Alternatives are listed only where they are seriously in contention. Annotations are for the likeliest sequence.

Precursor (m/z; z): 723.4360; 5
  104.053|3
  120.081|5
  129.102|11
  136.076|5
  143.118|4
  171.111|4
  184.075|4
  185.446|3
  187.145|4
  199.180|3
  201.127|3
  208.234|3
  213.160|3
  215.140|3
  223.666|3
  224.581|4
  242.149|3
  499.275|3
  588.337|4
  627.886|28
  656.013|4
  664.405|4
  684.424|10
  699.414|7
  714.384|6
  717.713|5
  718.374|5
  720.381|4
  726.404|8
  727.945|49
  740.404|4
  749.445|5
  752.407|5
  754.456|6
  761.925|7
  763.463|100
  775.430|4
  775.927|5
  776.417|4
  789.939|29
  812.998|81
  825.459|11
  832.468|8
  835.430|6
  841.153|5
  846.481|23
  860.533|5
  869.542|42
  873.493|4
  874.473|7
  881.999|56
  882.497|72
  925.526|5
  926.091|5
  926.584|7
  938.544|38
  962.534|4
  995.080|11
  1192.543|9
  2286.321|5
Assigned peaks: y12 2+ (627.89), y13 2+ (684.42), y14 2+ (727.95), y15 2+ (763.46), y16 2+ (813.00), y17 2+ (869.54), y18 2+ (926.09), b2 (215.14), b14 2+ (789.94), b15 2+ (846.48), b16 2+ (882.00), b16 3+ (588.34), b17 2+ (938.54), b18 2+ (995.08), b21 3+ (749.45), y1-H2O (129.10), y15-H2O 2+ (754.46), y17-H2O 2+ (860.53), b16-NH3 2+ (873.49), a2 (187.15), internal GL-CO (143.12), internal GL (171.11), internal LV (213.16), internal IAG (242.15), Imm-F (120.08), Imm-Y (136.08), b16 2+ iso1 (882.50)
Ranking:
* TLFDKYNRSLVIAGLALLVASIGVVVLSRRPSGK: fairly high
Precursor error: +5.3 ppm
Cleavages seen: 10 of 33
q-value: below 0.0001
Species: Akkermansia muciniphila
Order not shown by the fragments: T1-L2, F3-G14, G23-K34

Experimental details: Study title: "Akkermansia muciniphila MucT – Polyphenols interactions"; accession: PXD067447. organism=Akkermansia muciniphila ATCC BAA-835. Recorded for this sample: strain: MucT (ATCC BAA-835); material: cells; medium: basal medium; treatment: vehicle control; time: 21 h. Digestion enzyme: trypsin. Spectra were recorded on Orbitrap Exploris 480 using HCD fragmentation.